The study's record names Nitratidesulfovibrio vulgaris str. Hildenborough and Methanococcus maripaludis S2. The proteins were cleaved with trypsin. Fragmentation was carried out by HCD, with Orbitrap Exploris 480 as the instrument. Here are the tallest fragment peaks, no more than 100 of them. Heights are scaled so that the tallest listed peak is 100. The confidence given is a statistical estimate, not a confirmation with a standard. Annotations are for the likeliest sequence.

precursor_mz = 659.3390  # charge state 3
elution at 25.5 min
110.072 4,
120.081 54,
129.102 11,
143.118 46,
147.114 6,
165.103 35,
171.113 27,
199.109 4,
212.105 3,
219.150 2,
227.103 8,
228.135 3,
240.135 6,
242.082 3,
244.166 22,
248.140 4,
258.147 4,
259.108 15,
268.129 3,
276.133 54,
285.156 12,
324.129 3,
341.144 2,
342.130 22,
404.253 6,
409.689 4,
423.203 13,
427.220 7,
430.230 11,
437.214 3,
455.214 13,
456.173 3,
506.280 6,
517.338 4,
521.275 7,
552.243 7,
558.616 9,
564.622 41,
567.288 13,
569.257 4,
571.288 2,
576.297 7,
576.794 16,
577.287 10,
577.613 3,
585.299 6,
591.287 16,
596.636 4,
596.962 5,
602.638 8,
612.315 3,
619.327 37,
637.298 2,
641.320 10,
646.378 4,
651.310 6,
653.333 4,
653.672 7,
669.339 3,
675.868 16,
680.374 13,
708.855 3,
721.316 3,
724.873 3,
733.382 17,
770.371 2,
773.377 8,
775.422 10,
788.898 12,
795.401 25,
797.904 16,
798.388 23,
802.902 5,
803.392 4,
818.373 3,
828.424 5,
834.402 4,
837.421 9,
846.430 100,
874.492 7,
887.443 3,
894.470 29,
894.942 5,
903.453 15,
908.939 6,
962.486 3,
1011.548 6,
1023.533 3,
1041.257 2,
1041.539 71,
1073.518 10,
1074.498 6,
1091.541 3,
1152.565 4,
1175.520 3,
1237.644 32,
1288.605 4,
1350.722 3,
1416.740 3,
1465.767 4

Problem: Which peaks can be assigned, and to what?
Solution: imm H (110.072); y1-H2O (129.102); a2 (143.118); y1 (147.114); b2 (171.113); y2-H2O (258.147); b3-NH3 (268.129); b3 (285.156); internal-NPE (341.144); internal-PED (342.130); y3 (404.253); internal-PEDL (455.214); internal-NPED (456.173); y8++ (506.280); y4 (517.338); y14+++ (564.622); y15+++ (602.638); y10++ (619.327); y5 (646.378); precursor-H2O+++ (653.333); precursor-H2O+++ isotope (653.672); y11++ (675.868); internal-PEHVEE (721.316); y12-NH3++ (724.873); y12++ (733.382); y6 (775.422); y13-H2O++ (788.898); y13++ (797.904); y14-H2O++ (837.421); y14++ (846.430); y7 (874.492); y15-NH3++ (894.942); y15++ (903.453); y8 (1011.548); y10 (1237.644); y11 (1350.722); y12 (1465.767)

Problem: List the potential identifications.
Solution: GLNPEDLPEHVEELKEK (confident, 99%)
Further peaks fit a co-eluting peptide: FQFVDIHGEPK (2+, m/z 658.84): y2 (244.166); b2 (276.133); b3 (423.203); y4 (430.230); y5 (567.288); b5 (637.298); y6 (680.374); y7 (795.401); b7 (887.443); y8 (894.470); y9 (1041.539)